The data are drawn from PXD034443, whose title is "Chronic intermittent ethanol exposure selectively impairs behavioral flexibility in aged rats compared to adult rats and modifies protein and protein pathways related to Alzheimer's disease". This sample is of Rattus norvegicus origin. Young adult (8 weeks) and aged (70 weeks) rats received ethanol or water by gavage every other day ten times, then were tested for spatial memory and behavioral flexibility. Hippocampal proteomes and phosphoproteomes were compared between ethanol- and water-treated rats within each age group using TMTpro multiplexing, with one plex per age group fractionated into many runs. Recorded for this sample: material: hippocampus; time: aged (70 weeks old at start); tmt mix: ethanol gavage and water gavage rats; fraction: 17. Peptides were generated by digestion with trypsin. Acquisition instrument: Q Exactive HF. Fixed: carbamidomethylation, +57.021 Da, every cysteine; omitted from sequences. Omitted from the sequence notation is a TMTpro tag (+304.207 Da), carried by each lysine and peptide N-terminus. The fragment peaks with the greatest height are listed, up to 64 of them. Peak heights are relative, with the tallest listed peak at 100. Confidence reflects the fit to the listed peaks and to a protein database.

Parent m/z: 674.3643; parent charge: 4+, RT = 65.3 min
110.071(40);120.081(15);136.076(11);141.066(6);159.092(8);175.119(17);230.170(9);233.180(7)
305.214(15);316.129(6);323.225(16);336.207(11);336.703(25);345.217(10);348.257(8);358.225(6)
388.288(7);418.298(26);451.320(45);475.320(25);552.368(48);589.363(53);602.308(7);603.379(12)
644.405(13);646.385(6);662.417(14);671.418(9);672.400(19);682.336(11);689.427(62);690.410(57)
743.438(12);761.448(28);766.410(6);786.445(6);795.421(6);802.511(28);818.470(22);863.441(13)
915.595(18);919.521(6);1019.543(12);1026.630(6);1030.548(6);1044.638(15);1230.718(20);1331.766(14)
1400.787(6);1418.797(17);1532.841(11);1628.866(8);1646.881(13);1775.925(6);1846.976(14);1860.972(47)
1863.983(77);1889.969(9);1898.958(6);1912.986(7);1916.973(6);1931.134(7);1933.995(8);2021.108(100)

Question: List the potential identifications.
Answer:
  LGNTAGTENNSTWELIHTK, 0.99

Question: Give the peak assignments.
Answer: 689.427: y3; 690.410: b4; 589.363: b3; 552.368: y2; 451.320: y1; 110.071: imm H; 802.511: y4; 761.448: b5; 418.298: b1; 475.320: b2; 336.703: y3-NH3 2+; 818.470: b6; 1230.718: y7; 672.400: b4-H2O; 915.595: y5; 1418.797: y9; 305.214: whole tag; 1044.638: y6; 662.417: a4; 1331.766: y8; 1646.881: y11; 743.438: b5-H2O; 1532.841: y10; 345.217: y3 2+; 671.418: y3-H2O; 159.092: imm W; 1628.866: y11-H2O; 1933.995: y14; 919.521: b7; 1916.973: y14-NH3; 1030.548: b8-H2O; 316.129: WE internal; 1775.925: y12; 1400.787: y9-H2O; 1026.630: y6-H2O

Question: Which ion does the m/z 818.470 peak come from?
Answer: m/z 818.470 represents b6, namely the first 6 residues (LGNTAG), charge 1+.

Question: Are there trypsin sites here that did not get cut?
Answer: The peptide contains none.